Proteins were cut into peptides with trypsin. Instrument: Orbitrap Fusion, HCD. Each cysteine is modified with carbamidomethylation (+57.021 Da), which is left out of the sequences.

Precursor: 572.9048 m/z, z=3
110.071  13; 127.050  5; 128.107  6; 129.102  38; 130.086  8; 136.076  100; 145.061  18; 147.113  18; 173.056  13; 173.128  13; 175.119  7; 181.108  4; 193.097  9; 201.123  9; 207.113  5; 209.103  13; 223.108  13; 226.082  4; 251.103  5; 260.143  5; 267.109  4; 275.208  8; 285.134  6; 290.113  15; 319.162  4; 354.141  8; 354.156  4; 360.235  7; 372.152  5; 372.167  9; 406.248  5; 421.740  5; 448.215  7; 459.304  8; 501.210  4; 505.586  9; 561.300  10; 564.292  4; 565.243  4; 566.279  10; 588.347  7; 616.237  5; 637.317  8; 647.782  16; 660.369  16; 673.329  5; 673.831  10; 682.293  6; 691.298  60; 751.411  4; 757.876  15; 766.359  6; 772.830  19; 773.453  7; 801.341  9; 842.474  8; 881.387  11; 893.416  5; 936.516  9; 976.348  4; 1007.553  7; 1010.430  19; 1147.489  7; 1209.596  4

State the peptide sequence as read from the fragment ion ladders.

The precursor sits at m/z 572.9048 with charge 3+, so the neutral mass is 1715.693 Da.

Series: y; read from: C-terminus; start: water plus a proton (19.018):
y1 147.113: +128.095 = K
y2 275.208: +128.095 = K
y3 406.248: +131.040 = M
y4 566.279: +160.031 = C(+57.02)
y5 637.317: +71.038 = A
y6 766.359: +129.042 = E
y7 881.387: +115.028 = D
y8 1010.430: +129.043 = E
y9 1147.489: +137.059 = H
MH+ exceeds the last y ion by 569.21, corresponding to a stretch that the mass alone does not identify

Together the steps give [569.21 Da]HEDEACMKK, with each open stretch written as its mass.

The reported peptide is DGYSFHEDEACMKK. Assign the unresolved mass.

569.21: DGYSF, 569.212 by calculation
The whole peptide comes to 1715.692 Da, against 1715.693 measured.

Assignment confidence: 0.99
Peak assignments:
- immonium H, 110.071
- y(1)-H2O+, 129.102
- y(1)-NH3+, 130.086
- immonium Y, 136.076
- a(2)+, 145.061
- y(1)+, 147.113
- b(2)+, 173.056
- int(YS-CO), 223.108
- int(YS), 251.103
- int(MK), 260.143
- int(HE), 267.109
- y(2)+, 275.208
- int(FH), 285.134
- y(5)++, 319.162
- b(6)++, 354.141
- int(SFH-H2O), 354.156
- int(SFH), 372.167
- y(3)+, 406.248
- int(SFHE), 501.210
- y(9)-H2O++, 565.243
- y(4)+, 566.279
- y(5)+, 637.317
- y(10)++, 647.782
- y(11)-H2O++, 682.293
- y(11)++, 691.298
- y(6)+, 766.359
- y(12)++, 772.830
- y(13)++, 801.341
- y(7)+, 881.387
- y(8)+, 1010.430
- y(9)+, 1147.489